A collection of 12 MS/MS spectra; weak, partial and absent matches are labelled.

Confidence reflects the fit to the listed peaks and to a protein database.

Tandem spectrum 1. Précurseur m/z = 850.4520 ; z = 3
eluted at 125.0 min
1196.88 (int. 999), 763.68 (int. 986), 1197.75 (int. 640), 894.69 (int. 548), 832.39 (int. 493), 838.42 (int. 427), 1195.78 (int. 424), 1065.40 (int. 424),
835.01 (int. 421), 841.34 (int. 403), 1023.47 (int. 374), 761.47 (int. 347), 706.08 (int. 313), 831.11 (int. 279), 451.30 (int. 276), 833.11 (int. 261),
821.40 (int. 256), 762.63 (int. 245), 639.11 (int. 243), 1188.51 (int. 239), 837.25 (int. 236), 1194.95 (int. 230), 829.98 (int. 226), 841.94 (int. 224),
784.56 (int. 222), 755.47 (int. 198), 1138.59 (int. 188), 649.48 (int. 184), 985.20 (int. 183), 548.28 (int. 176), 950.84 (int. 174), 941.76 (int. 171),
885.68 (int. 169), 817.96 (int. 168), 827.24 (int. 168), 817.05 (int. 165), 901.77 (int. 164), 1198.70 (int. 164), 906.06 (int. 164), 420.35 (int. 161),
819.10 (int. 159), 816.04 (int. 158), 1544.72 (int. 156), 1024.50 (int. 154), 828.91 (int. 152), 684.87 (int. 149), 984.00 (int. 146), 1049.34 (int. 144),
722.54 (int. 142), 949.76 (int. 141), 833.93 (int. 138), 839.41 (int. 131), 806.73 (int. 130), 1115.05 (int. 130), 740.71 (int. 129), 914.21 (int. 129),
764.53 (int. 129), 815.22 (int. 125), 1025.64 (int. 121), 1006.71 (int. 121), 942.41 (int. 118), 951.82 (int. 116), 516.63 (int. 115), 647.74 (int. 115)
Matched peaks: 420.35 [b1], 451.30 [y1], 647.74 [b8(2+)], 706.08 [y9(2+)], 722.54 [y4], 761.47 [b4], 763.68 [y10(2+)], 821.40 [y11(2+)], 832.39 [b11(2+)], 885.68 [y5 or y12-18(2+)], 894.69 [y12(2+)], 914.21 [b12(2+)], 949.76 [b13(2+)], 985.20 [b14(2+)], 1023.47 [b6], 1024.50 [b6 M+1], 1065.40 [y15(2+)], 1138.59 [b7]
Suggested sequence: (tmtpro)-DLIDFDDRQQIYAAEK(tmtpro) as its M+1 isotope
Assignment confidence: 0.98
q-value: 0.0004; Organism: Homo sapiens

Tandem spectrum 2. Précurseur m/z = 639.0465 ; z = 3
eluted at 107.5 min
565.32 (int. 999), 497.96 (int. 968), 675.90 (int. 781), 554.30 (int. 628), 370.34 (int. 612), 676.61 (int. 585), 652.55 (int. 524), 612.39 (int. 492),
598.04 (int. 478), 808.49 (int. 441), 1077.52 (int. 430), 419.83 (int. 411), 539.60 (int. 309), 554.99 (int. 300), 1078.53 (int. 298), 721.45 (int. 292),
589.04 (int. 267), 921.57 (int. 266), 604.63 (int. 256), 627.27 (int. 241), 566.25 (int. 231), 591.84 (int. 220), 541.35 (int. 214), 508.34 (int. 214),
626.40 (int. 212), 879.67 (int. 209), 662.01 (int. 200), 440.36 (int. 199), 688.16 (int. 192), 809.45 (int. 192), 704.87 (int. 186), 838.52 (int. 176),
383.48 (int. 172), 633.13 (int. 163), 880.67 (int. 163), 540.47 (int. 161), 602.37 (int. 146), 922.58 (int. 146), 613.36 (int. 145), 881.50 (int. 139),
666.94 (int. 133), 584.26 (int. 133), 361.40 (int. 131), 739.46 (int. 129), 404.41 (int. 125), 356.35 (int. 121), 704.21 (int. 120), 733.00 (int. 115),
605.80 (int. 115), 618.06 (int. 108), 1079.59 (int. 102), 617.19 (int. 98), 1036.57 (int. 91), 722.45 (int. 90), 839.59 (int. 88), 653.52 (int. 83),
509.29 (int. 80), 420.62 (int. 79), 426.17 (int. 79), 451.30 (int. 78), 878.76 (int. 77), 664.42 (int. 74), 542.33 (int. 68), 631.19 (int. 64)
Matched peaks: 361.40 [y5(2+)], 440.36 [b6(2+)], 451.30 [y1], 497.96 [b7(2+)], 508.34 [y2], 509.29 [y2 M+1], 541.35 [b2], 542.33 [b2 M+1], 554.30 [b8(2+)], 565.32 [y3], 566.25 [y3 M+1], 589.04 [b9-18(2+)], 598.04 [b9(2+)], 612.39 [b3], 613.36 [b3 M+1], 626.40 [b10(2+)], 633.13 [precursor-18(3+)], 652.55 [y11(2+)], 664.42 [y4], 666.94 [b11-18(2+)], 675.90 [b11(2+)], 688.16 [y12(2+)], 704.87 [b12(2+)], 721.45 [y5], 722.45 [y5 M+1], 733.00 [b13(2+)], 808.49 [y6], 809.45 [y6 M+1], 879.67 [b6], 921.57 [y7], 922.58 [y7 M+1], 1036.57 [y8]
Suggested sequence: (tmtpro)-VHAPGLN(deam)LSGVGGK(tmtpro)
Assignment confidence: 0.98
Error: -0.4 ppm; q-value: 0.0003; Organism: Homo sapiens

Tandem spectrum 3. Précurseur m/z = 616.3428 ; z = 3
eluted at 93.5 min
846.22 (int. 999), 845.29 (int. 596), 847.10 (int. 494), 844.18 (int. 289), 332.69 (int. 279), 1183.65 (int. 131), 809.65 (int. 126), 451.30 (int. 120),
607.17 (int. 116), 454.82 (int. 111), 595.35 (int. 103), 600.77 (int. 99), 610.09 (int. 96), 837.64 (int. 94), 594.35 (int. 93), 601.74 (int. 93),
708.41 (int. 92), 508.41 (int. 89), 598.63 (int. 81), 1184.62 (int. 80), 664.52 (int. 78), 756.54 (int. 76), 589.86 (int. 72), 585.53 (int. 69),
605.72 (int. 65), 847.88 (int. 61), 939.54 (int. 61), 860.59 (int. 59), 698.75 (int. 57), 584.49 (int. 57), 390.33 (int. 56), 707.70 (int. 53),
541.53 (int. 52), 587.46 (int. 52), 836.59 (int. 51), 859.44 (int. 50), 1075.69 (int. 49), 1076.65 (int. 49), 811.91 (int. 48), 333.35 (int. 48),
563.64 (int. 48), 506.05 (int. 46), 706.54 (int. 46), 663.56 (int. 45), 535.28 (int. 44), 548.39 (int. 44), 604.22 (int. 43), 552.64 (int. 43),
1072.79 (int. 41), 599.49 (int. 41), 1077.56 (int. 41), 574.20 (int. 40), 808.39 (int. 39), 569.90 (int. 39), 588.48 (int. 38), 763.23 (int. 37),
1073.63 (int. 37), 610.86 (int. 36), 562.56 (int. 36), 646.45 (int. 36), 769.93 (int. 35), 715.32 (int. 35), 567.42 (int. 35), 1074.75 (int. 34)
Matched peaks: 332.69 [y3(2+) or b3(2+)], 451.30 [y1], 454.82 [y5(2+)], 535.28 [b2], 607.17 [y2], 663.56 [b3], 664.52 [y3], 706.54 [y9(2+)], 939.54 [b5], 1183.65 [b7]
Suggested sequence: (tmtpro)-MVQFEEN(deam)GRK(tmtpro)
Assignment confidence: 0.50
Other candidates: another sequence or form (confidence 0.50)

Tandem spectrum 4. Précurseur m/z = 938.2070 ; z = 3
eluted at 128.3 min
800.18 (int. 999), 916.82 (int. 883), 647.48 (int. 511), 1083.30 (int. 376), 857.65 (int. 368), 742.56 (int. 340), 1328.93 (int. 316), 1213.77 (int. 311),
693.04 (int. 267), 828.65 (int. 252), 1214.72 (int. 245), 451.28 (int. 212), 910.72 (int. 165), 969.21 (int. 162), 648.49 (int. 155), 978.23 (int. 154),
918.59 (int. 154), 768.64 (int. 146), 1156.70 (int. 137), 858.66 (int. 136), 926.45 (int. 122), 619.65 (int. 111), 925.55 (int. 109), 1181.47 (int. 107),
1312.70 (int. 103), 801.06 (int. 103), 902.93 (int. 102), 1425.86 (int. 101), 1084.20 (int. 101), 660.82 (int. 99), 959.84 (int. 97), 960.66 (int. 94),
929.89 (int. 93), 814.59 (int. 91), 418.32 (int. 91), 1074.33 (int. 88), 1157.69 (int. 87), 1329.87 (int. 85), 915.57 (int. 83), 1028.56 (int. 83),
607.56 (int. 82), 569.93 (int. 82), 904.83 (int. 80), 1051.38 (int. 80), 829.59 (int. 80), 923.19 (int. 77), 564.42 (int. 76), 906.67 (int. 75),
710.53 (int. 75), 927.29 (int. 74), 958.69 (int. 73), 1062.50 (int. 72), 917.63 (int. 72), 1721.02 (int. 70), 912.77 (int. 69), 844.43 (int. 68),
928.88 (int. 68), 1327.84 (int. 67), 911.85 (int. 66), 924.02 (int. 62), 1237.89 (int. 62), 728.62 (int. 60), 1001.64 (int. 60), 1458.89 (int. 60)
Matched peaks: 418.32 [b1], 451.28 [y1], 569.93 [b7(2+)], 607.56 [y9(2+)], 619.65 [b8(2+)], 647.48 [y3], 648.49 [y3 M+1], 693.04 [b9(2+)], 742.56 [b10(2+) or y4-18], 800.18 [b11(2+)], 828.65 [b12(2+) or y13-18(2+)], 857.65 [y5], 858.66 [y5 M+1], 918.59 [b14-18(2+)], 925.55 [y15-18(2+)], 958.69 [y6], 969.21 [b15-18(2+)], 978.23 [b15(2+)], 1001.64 [b6], 1074.33 [b17-18(2+)], 1083.30 [b17(2+)], 1156.70 [y8], 1157.69 [y8 M+1], 1181.47 [b19(2+)], 1213.77 [y9], 1214.72 [y9 M+1], 1237.89 [b8], 1328.93 [y10], 1329.87 [y10 M+1]
Suggested sequence: (tmtpro)-LLHYLGHVM(ox)VN(deam)GPTTPIPVK(tmtpro) as its M+1 isotope
Assignment confidence: 0.90
Organism: Homo sapiens

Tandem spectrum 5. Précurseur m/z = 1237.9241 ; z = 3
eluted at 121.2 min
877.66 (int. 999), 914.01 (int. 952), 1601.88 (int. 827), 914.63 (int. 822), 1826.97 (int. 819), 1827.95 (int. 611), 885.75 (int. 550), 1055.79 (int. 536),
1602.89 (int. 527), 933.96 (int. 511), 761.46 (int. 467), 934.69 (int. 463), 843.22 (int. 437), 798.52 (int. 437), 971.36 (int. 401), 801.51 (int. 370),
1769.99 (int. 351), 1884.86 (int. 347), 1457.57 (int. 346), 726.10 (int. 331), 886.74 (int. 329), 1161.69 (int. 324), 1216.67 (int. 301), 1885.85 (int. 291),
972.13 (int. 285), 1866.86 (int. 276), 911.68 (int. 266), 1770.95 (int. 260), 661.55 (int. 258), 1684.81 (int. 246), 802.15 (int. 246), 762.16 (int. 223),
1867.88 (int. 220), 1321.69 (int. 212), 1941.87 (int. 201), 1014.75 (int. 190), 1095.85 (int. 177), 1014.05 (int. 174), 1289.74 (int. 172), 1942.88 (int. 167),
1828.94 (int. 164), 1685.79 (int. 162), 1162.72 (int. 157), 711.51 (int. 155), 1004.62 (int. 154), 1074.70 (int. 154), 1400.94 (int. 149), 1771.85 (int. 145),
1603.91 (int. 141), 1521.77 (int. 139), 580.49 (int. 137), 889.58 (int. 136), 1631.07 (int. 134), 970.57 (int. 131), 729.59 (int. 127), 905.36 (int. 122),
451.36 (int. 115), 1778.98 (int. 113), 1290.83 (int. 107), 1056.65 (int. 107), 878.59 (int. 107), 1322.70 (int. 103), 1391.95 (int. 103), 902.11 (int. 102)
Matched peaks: 451.36 [y1], 580.49 [y2], 661.55 [b9(2+)], 711.51 [y3], 726.10 [b10(2+)], 761.46 [b11(2+)], 798.52 [y4], 801.51 [y11(2+)], 843.22 [b12(2+)], 885.75 [y13(2+)], 889.58 [b5], 911.68 [y5], 914.01 [y14(2+)], 933.96 [b14-18(2+)], 970.57 [y15(2+)], 971.36 [b15(2+)], 1004.62 [b6], 1014.05 [y16(2+)], 1055.79 [b17(2+)], 1074.70 [y6], 1095.85 [y17(2+)], 1161.69 [y7], 1162.72 [y7 M+1], 1289.74 [y8], 1290.83 [y8 M+1], 1321.69 [b9], 1322.70 [b9 M+1], 1400.94 [b23(2+)], 1457.57 [b24(2+)], 1521.77 [b11], 1601.88 [y11], 1602.89 [y11 M+1], 1631.07 [b27(2+)], 1684.81 [b12], 1685.79 [b12 M+1], 1769.99 [y13], 1770.95 [y13 M+1], 1826.97 [y14], 1827.95 [y14 M+1], 1866.86 [b14-18], 1867.88 [b14-18 M+1], 1884.86 [b14], 1885.85 [b14 M+1], 1941.87 [b15], 1942.88 [b15 M+1]
Suggested sequence: (tmtpro)-NSM(ox)HVDMADEAYSIGPAPSQQSYLSMEK(tmtpro) as its M+1 isotope
Assignment confidence: 0.65
Other candidates: (tmtpro)-NSMHVDM(ox)ADEAYSIGPAPSQQSYLSMEK(tmtpro) as its M+1 isotope (confidence 0.20); (tmtpro)-N(deam)SM(ox)HVDMADEAYSIGPAPSQQSYLSMEK(tmtpro) (confidence 0.10); (tmtpro)-NSMH(ox)VDMADEAYSIGPAPSQQSYLSMEK(tmtpro) as its M+1 isotope (confidence 0.05)
Organism: Homo sapiens

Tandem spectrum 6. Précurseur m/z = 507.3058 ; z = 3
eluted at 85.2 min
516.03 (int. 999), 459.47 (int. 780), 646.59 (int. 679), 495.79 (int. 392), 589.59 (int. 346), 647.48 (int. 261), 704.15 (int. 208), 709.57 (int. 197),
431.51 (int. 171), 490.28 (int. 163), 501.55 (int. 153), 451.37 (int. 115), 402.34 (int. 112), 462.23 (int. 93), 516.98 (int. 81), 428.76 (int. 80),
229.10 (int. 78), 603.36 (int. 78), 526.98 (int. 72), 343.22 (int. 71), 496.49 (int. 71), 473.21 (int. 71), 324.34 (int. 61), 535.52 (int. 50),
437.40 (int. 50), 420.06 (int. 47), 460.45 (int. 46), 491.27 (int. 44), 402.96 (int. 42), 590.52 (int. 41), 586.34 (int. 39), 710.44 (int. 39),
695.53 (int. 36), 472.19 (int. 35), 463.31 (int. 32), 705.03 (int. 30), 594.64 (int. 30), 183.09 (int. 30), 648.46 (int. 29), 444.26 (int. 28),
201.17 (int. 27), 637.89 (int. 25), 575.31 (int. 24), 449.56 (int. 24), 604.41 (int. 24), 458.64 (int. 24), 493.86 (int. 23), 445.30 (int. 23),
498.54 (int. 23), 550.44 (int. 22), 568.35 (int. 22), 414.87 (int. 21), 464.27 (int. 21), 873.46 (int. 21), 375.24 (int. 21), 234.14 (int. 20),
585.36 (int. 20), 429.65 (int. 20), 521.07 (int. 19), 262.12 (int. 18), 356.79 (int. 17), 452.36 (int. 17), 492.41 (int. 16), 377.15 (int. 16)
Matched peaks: 201.17 [a2], 229.10 [b2], 343.22 [b3], 402.34 [y4(2+)], 431.51 [y8(3+)], 437.40 [b7(2+)], 451.37 [y1], 452.36 [y1 M+1], 459.47 [y5(2+)], 462.23 [a4], 473.21 [b4-17], 490.28 [b4], 491.27 [b4 M+1], 501.55 [precursor-18(3+)], 516.03 [y6(2+)], 535.52 [b9(2+)], 550.44 [y2], 589.59 [y7(2+)], 603.36 [b5], 604.41 [b5 M+1], 646.59 [y8(2+)], 647.48 [y3], 648.46 [y3 M+1], 704.15 [y9(2+)], 873.46 [b7]
Suggested sequence: LDNFINRPVK(tmtpro)
Assignment confidence: 0.99
Error: +7.4 ppm; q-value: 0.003; Organism: Escherichia coli

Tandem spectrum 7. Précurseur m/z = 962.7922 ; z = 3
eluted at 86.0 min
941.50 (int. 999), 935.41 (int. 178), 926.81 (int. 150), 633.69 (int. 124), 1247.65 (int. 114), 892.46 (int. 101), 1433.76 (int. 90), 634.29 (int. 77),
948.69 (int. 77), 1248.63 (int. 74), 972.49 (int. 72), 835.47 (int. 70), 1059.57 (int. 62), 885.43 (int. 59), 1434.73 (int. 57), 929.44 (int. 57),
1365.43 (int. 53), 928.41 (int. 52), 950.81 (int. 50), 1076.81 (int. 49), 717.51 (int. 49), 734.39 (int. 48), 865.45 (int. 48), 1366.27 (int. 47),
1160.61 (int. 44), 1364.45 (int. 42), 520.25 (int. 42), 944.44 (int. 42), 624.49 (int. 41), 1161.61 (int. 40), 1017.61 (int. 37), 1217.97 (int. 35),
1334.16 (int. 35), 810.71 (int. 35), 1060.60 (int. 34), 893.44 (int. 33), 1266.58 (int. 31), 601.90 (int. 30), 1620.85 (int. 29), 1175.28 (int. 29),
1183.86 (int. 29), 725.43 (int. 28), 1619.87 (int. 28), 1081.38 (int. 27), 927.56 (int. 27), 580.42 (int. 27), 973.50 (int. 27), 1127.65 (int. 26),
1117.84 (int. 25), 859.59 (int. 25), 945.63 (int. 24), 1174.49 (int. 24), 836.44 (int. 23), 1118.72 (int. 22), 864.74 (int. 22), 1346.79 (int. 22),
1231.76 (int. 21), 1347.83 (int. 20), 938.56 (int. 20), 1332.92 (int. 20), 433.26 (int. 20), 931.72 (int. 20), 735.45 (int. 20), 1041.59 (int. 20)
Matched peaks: 433.26 [y5], 520.25 [y6], 624.49 [y13(2+)], 725.43 [b4], 734.39 [y8], 735.45 [y8 M+1], 835.47 [y9], 836.44 [y9 M+1], 885.43 [b5], 972.49 [y10], 973.50 [y10 M+1], 1041.59 [y11-18], 1059.57 [y11], 1060.60 [y11 M+1], 1127.65 [b19(2+)], 1160.61 [y12], 1161.61 [y12 M+1], 1247.65 [y13], 1248.63 [y13 M+1], 1346.79 [y14], 1347.83 [y14 M+1], 1433.76 [y15], 1434.73 [y15 M+1], 1619.87 [y17], 1620.85 [y17 M+1]
Suggested sequence: (tmtpro)-M(ox)SGEC(cam)APN(deam)VSVSVSTSHTTISGGGSR
Assignment confidence: 0.60
Other candidates: (tmtpro)-M(ox)SGEC(cam)APNVSVSVSTSHTTISGGGSR as its M+1 isotope (confidence 0.20); another sequence or form (confidence 0.20)

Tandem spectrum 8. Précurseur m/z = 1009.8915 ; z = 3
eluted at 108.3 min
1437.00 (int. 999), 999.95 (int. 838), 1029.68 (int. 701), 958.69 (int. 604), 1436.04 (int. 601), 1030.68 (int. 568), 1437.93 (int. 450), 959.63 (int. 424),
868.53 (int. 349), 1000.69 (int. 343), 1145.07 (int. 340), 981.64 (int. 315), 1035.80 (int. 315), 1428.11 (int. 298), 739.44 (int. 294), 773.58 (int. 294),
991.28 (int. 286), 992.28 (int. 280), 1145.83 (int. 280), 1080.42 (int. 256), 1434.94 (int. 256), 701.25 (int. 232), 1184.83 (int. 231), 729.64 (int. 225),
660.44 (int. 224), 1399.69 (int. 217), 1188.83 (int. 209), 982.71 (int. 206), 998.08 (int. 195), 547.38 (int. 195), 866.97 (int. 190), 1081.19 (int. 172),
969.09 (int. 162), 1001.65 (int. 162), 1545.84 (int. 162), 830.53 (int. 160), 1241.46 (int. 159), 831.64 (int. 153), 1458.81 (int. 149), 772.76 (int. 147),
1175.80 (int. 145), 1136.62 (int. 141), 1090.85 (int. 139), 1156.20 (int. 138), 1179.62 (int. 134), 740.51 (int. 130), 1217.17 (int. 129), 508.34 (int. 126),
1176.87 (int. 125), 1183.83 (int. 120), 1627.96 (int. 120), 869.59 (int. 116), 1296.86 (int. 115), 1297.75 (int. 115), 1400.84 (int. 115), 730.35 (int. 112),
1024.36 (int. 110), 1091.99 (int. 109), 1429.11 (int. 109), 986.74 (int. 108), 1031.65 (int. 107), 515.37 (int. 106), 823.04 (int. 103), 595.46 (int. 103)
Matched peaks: 508.34 [y2], 547.38 [b3], 595.46 [y3], 660.44 [b4], 739.44 [y5], 740.51 [y5 M+1], 773.58 [y13(2+)], 823.04 [y14(2+)], 830.53 [b6], 868.53 [y6], 869.59 [y6 M+1], 958.69 [b7], 959.63 [b7 M+1], 981.64 [y7], 982.71 [y7 M+1], 999.95 [y18(2+)], 1024.36 [b19(2+)], 1029.68 [b8], 1030.68 [b8 M+1], 1035.80 [y19(2+)], 1145.07 [b21(2+)], 1156.20 [y21(2+)], 1175.80 [y9 or y22-18(2+)], 1183.83 [b10], 1184.83 [y22(2+)], 1188.83 [b22(2+)], 1217.17 [b23(2+)], 1241.46 [y23(2+)], 1296.86 [b11], 1297.75 [b11 M+1], 1458.81 [y12], 1545.84 [y13]
Suggested sequence: (tmtpro)-GGQIGLQAPGLSVSGPQ(deam)GHLESGSGK(tmtpro)
Assignment confidence: 0.80
Other candidates: another sequence or form (confidence 0.20)

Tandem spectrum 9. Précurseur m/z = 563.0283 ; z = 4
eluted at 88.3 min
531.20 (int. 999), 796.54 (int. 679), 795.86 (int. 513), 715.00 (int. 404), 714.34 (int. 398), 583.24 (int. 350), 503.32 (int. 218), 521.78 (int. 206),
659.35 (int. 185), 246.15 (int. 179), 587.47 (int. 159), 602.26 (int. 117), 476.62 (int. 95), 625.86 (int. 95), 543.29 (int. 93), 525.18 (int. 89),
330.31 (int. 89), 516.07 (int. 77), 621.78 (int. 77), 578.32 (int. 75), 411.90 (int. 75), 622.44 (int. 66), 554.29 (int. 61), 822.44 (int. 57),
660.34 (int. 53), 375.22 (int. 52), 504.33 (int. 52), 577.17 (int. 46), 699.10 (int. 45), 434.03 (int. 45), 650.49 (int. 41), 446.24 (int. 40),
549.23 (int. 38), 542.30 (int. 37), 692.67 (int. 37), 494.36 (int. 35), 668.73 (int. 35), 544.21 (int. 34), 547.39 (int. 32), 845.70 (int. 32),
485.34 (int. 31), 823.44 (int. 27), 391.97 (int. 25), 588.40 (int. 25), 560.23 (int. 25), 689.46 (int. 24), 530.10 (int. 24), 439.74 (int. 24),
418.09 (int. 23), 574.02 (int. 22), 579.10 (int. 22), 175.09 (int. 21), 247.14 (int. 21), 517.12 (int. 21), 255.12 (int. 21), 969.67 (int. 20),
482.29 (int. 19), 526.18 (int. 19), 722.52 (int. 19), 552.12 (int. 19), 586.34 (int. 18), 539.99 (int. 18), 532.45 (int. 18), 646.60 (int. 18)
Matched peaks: 175.09 [y1], 246.15 [y2], 330.31 [y7(2+)], 375.22 [y3], 446.24 [y4], 503.32 [y5], 542.30 [y6-18], 543.29 [y6-17], 544.21 [y6-17 M+1], 560.23 [y6], 587.47 [y17(3+)], 650.49 [b10(2+)], 659.35 [y7], 660.34 [y7 M+1], 714.34 [b11(2+)], 795.86 [b12(2+)], 822.44 [y8], 823.44 [y8 M+1]
Suggested sequence: (tmtpro)-NAHS(-h2o)ATTWSGQYVGGAEAR
Assignment confidence: 0.70
Other candidates: (tmtpro)-NAHSATTWS(-h2o)GQYVGGAEAR (confidence 0.05); (tmtpro)-NAHSAT(-h2o)TWSGQYVGGAEAR (confidence 0.05); (tmtpro)-NAHSATT(-h2o)WSGQYVGGAEAR (confidence 0.05); another sequence or form (confidence 0.15)
Organism: Streptomyces avidinii

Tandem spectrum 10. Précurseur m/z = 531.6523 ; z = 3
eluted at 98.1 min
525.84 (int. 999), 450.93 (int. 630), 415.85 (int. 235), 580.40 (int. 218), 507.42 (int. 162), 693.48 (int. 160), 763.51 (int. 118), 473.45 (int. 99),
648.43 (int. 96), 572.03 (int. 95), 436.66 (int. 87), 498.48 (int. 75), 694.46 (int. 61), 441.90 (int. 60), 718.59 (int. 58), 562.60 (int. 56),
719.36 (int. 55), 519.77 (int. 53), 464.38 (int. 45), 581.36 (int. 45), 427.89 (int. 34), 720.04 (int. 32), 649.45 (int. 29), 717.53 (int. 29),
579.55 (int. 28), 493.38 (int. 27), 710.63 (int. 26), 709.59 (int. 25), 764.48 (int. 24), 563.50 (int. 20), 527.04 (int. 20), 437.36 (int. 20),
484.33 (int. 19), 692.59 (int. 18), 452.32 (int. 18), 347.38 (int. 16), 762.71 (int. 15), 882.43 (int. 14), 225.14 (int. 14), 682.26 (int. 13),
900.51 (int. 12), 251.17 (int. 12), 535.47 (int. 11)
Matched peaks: 415.85 [y4(2+)], 441.90 [b5-18(2+)], 450.93 [b5(2+)], 464.38 [y5-18(2+)], 473.45 [y5(2+)], 498.48 [b6-18(2+)], 507.42 [b6(2+) or a2], 525.84 [precursor-18(3+)], 572.03 [b7(2+)], 579.55 [y7(2+)], 580.40 [y2], 581.36 [y2 M+1], 648.43 [b3], 649.45 [b3 M+1], 693.48 [y3], 694.46 [y3 M+1], 763.51 [b4], 764.48 [b4 M+1], 900.51 [b5]
Suggested sequence: (tmtpro)-MVIN(deam)HLEK(tmtpro)
Assignment confidence: 0.99
Error: +6.1 ppm; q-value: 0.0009; Organism: Homo sapiens

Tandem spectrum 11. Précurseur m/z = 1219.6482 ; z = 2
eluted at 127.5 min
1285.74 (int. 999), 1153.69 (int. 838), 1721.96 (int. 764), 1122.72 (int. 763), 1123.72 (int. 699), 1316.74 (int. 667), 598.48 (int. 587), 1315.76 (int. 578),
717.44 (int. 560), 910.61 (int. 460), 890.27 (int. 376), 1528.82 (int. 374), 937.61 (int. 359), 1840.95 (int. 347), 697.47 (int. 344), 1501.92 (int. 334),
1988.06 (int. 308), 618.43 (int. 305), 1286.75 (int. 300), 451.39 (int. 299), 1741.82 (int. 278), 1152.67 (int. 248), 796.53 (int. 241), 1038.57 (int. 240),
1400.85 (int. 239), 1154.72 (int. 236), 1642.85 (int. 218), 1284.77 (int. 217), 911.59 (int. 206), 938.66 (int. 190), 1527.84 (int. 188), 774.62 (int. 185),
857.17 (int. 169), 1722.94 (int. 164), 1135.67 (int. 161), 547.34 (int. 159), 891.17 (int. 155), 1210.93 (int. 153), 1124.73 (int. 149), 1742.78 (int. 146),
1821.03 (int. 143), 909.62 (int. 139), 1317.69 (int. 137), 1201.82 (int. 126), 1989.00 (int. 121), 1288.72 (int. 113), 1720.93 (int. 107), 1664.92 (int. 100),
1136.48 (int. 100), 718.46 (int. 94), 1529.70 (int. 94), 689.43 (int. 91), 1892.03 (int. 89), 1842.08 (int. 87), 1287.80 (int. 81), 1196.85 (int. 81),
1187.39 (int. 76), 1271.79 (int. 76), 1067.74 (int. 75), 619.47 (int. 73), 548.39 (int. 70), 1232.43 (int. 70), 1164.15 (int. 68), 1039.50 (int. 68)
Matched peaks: 451.39 [y1], 547.34 [b3], 548.39 [b3 M+1], 598.48 [y2], 618.43 [b4], 619.47 [b4 M+1], 689.43 [a5], 697.47 [y3], 717.44 [b5], 718.46 [b5 M+1], 774.62 [b6], 796.53 [y4], 909.62 [a7], 910.61 [y5], 911.59 [y5 M+1], 937.61 [b7], 938.66 [b7 M+1], 1038.57 [b8], 1039.50 [b8 M+1], 1122.72 [y7], 1135.67 [b9-18], 1136.48 [b9-18 M+1], 1153.69 [b9], 1154.72 [b9 M+1], 1210.93 [precursor-18(2+)], 1285.74 [y8], 1286.75 [y8 M+1], 1288.72 [a10], 1316.74 [b10], 1317.69 [b10 M+1], 1400.85 [y9], 1501.92 [y10], 1528.82 [b12], 1529.70 [b12 M+1], 1642.85 [b13], 1664.92 [y11], 1721.96 [y12], 1722.94 [y12 M+1], 1741.82 [b14], 1742.78 [b14 M+1], 1821.03 [y13], 1840.95 [b15], 1842.08 [b15 M+1], 1892.03 [y14], 1988.06 [b16], 1989.00 [b16 M+1]
Suggested sequence: (tmtpro)-GANAVGYTN(deam)YPDNVVFK(tmtpro)
Assignment confidence: 0.90
Other candidates: (tmtpro)-GANAVGYTNYPDN(deam)VVFK(tmtpro) (confidence 0.05)
Error: +1.8 ppm; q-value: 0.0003; Organism: Homo sapiens

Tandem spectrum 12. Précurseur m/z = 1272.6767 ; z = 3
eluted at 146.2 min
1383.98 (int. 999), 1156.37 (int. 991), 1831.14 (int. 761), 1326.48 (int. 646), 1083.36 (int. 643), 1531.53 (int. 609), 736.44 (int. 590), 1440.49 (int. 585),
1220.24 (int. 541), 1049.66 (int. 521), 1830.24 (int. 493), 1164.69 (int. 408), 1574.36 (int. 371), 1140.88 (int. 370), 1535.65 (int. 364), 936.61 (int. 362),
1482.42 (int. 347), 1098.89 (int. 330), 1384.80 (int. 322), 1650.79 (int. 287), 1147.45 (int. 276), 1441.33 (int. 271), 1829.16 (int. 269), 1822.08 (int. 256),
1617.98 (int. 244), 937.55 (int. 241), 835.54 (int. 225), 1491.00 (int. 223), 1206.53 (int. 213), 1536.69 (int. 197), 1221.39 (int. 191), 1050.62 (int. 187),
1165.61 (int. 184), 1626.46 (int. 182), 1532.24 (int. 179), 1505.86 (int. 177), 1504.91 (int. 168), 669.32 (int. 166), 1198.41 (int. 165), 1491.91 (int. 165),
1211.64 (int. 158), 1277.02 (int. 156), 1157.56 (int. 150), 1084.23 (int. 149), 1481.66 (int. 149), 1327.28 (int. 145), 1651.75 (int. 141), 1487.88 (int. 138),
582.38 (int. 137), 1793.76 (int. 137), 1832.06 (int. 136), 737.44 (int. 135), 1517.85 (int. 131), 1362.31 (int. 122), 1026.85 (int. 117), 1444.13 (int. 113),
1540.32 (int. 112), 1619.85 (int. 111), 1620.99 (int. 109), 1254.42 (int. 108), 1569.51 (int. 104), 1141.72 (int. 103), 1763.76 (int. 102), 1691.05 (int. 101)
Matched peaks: 582.38 [b2], 669.32 [b3], 736.44 [y4], 737.44 [y4 M+1], 835.54 [y5], 936.61 [y6], 937.55 [y6 M+1], 1026.85 [y13(2+)], 1049.66 [y7], 1050.62 [y7 M+1], 1083.36 [y14(2+)], 1098.89 [b13(2+)], 1140.88 [y15(2+)], 1156.37 [b14(2+)], 1164.69 [y8], 1165.61 [y8 M+1], 1198.41 [y16(2+)], 1206.53 [b7], 1220.24 [b15(2+)], 1277.02 [b16(2+)], 1326.48 [b17(2+)], 1362.31 [y19(2+)], 1383.98 [b18(2+)], 1440.49 [b19(2+)], 1444.13 [y20(2+)], 1487.88 [y11-17], 1491.00 [b20(2+)], 1504.91 [y11], 1505.86 [y11 M+1], 1531.53 [b21-18(2+)], 1535.65 [b10], 1536.69 [b10 M+1], 1540.32 [b21(2+)], 1619.85 [y12], 1620.99 [y12 M+1], 1650.79 [b11], 1651.75 [b11 M+1], 1763.76 [b12]
Suggested sequence: (tmtpro)-NYSPYYNTIDDLK(tmtpro)DQIVDLTVGNNK(tmtpro) as its M+1 isotope
Assignment confidence: 0.35
Other candidates: (tmtpro)-NYSPYYN(deam)TIDDLK(tmtpro)DQIVDLTVGNNK(tmtpro) (confidence 0.30); (tmtpro)-NYSPYYNTIDDLK(tmtpro)DQ(deam)IVDLTVGNNK(tmtpro) (confidence 0.15); another sequence or form (confidence 0.20)

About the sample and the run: The sample under study is from Homo sapiens. The protein sample was treated with trypsin for digestion. Spectra were acquired by CID fragmentation; the instrument was Orbitrap Fusion. Low-resolution MS/MS; allow 0.5 m/z on fragment masses.